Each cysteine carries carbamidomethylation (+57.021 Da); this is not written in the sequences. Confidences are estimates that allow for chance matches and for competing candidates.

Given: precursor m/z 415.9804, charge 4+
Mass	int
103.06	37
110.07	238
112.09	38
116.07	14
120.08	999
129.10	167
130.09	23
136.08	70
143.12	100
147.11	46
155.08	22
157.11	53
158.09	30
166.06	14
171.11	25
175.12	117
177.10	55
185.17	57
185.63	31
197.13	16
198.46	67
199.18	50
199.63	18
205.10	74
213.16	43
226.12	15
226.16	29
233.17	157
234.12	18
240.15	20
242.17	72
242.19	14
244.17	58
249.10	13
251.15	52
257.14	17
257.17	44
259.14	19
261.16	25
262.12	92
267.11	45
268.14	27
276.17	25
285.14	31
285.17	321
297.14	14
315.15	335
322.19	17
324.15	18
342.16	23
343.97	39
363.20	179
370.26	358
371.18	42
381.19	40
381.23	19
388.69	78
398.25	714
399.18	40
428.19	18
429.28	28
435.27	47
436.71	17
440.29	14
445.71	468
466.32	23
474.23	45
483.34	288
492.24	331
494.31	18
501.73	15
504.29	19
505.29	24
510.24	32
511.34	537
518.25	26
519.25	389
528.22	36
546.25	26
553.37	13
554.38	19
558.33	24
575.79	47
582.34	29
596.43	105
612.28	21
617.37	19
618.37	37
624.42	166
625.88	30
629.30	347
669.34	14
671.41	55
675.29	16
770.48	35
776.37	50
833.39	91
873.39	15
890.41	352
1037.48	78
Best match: RQLILFGGFHESTR
Assignment confidence: 99%
Modified residues: none
Chemical formula: C75H117N23O20
Theoretical neutral mass: 1659.8845 Da
Protein: Kelch domain-containing protein 4 (KLHDC4, Q8TBB5)
Protein's organism: Homo sapiens
Measured neutral mass: 1659.892 Da
Order taken from the database: R1-Q2
Peak assignments: {"175.12": "y1 +R", "276.17": "y2 +T", "363.20": "y3 +S", "492.24": "y4 +E", "629.30": "y5 +H", "315.15": "y5 2+", "776.37": "y6 +F", "388.69": "y6 2+", "833.39": "y7 +G", "890.41": "y8 +G", "445.71": "y8 2+", "1037.48": "y9 +F", "519.25": "y9 2+", "575.79": "y10 2+ +L", "285.17": "b2 +RQ", "398.25": "b3 +L", "199.63": "b3 2+", "511.34": "b4 +I", "624.42": "b5 +L", "157.11": "y1-H2O", "158.09": "y1-NH3", "259.14": "y2-NH3", "474.23": "y4-H2O", "612.28": "y5-NH3", "873.39": "y8-NH3", "436.71": "y8-H2O 2+", "510.24": "y9-H2O 2+", "268.14": "b2-NH3", "381.23": "b3-NH3", "494.31": "b4-NH3", "257.17": "a2", "370.26": "a3", "483.34": "a4", "596.43": "a5", "177.10": "int(FG-CO)", "205.10": "int(FG)", "233.17": "int(LF-CO)", "249.10": "int(HE-H2O)", "257.14": "int(FH-CO)", "261.16": "int(LF)", "262.12": "int(FGG)", "267.11": "int(HE)", "285.14": "int(FH)", "342.16": "int(GFH)", "399.18": "int(GGFH)", "110.07": "imm. H", "112.09": "imm. R-NH3", "120.08": "imm. F"}
Probably mixed in: GLLKPGLNVVLEGPKK (4+), giving y1 147.11, b2 171.11, y4 429.28, y5 558.33, y6 671.41, y7 770.48

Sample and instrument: Source species: Homo sapiens. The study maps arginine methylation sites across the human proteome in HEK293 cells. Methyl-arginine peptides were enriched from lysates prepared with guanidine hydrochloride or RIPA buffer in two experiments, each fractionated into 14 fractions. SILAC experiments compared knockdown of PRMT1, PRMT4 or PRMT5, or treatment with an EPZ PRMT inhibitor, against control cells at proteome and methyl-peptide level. Sample conditions: strain: HEK293; material: cells; fraction: 13. Enzymatic digestion was performed using trypsin. Acquired with HCD fragmentation.